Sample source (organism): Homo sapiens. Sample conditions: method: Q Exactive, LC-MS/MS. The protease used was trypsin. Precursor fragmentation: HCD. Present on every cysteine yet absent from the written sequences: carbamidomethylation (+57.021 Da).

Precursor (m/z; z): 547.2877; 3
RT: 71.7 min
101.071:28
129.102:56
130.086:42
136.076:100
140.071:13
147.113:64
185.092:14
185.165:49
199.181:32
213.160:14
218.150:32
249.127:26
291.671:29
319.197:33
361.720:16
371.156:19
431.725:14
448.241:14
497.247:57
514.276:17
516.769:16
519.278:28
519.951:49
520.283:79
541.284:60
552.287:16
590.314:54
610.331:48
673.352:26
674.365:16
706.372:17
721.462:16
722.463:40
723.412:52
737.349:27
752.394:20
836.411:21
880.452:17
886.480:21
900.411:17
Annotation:
- y1, 147.113
- y2, 218.150
- y3, 319.197
- y4, 448.241
- y5, 519.278
- y6, 590.314
- y7, 737.349
- y8, 900.411
- b4, 514.276
- y1-H2O, 129.102
- y1-NH3, 130.086
- y7-CH4SO, 673.352
- y8-CH4SO, 836.411
- b4-NH3, 497.247
- b4-NH3^2, 249.127
- b5-NH3, 610.331
- b6-NH3, 723.412
- b6-H2O^2, 361.720
- b7-NH3, 886.480
- b8-H2O^2, 516.769
- b9-H2O^2, 552.287
- a1, 101.071
- precursor-H2O^3, 541.284
- immonium Y, 136.076
Peptide candidates:
- QTQRILYM(+15.99)AAETAK 0.99
Elemental formula: C70H118N20O23S; Precursor mass error: +0.8 ppm; Share of listed intensity explained: 66%; Cleavages seen: 9 of 13; From protein: Glycine N-acyltransferase (GLYAT, Q6IB77); Protein positions: 128-141; Neutral mass: 1638.841 Da; Order not shown by the fragments: Q1-R4